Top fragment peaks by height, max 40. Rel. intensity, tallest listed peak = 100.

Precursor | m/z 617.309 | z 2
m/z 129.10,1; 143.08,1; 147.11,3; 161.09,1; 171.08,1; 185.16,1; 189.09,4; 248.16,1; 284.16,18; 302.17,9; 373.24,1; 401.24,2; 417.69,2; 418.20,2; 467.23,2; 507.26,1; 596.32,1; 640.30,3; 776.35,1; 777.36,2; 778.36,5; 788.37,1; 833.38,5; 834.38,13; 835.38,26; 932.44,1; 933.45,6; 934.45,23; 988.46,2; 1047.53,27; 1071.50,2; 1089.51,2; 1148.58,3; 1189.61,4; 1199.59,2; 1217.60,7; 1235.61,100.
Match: STLVGHDT[Formyl]FTK
P(correct): 80%
Could also be: anything else, probability 20%
Labelled peaks:
mz,ion
147.11,y1
248.16,y2
776.35,y6
833.38,y7
932.44,y8
189.09,b2
302.17,b3
401.24,b4
129.10,y1-H2O
171.08,b2-H2O
284.16,b3-H2O
161.09,a2
373.24,a4

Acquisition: The sample was taken from Mus musculus. Sample details: material: CD4+ effector T cells; extract: Strep-Tactin affinity purification of PD-1 complexes. Digestion of the proteins employed trypsin. Mass spectrometer used: Orbitrap Fusion Lumos. The peak lists were processed by MaxQuant, which moves fragments of known charge to their 1+ m/z.